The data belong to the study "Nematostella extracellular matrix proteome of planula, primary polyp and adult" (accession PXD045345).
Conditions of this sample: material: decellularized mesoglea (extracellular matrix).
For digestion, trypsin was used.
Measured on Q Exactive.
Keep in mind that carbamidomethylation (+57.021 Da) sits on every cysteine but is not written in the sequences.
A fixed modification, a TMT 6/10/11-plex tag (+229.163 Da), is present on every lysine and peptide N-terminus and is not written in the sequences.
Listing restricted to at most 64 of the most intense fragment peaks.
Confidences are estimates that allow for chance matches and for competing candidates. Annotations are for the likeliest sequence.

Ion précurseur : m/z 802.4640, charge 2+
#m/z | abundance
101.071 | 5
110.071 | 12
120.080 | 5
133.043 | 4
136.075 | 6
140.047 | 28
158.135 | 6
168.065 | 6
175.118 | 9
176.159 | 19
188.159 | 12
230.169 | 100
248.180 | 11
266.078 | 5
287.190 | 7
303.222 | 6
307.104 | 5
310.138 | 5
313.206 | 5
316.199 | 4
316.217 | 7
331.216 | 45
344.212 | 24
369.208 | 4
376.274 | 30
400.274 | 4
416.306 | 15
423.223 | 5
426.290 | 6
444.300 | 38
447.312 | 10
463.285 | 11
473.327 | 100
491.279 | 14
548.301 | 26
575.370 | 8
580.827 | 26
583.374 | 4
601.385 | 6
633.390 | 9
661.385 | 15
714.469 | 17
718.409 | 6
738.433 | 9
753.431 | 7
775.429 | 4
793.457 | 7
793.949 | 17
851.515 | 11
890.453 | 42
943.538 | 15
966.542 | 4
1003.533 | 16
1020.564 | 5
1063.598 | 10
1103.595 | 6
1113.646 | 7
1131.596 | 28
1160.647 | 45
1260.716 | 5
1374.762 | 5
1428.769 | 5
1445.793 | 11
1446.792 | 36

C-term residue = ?
That is lysine (K).

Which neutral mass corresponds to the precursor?
1602.913 Da; that is (m/z − 1.00728) times 2.

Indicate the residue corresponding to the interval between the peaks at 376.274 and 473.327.
Spacing 97.053 -> proline (P), residue mass 97.053.

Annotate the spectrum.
[(101.071, "imm Q"), (120.080, "imm F"), (230.169, "tag ion"), (316.217, "a1"), (344.212, "b1"), (376.274, "y1"), (463.285, "a2"), (473.327, "y2"), (491.279, "b2"), (548.301, "b3"), (583.374, "y3-H2O"), (601.385, "y3"), (633.390, "a4"), (661.385, "b4"), (714.469, "y4"), (718.409, "b5"), (775.429, "b6"), (793.457, "precursor-H2O 2+"), (793.949, "precursor-NH3 2+"), (890.453, "b7"), (943.538, "y7"), (1003.533, "b8"), (1103.595, "a9"), (1113.646, "y9"), (1131.596, "b9"), (1260.716, "y10")]

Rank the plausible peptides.
NFGIGGDIQPK (99%)

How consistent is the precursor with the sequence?
Calc. m/z 802.4640, error -0.1 ppm.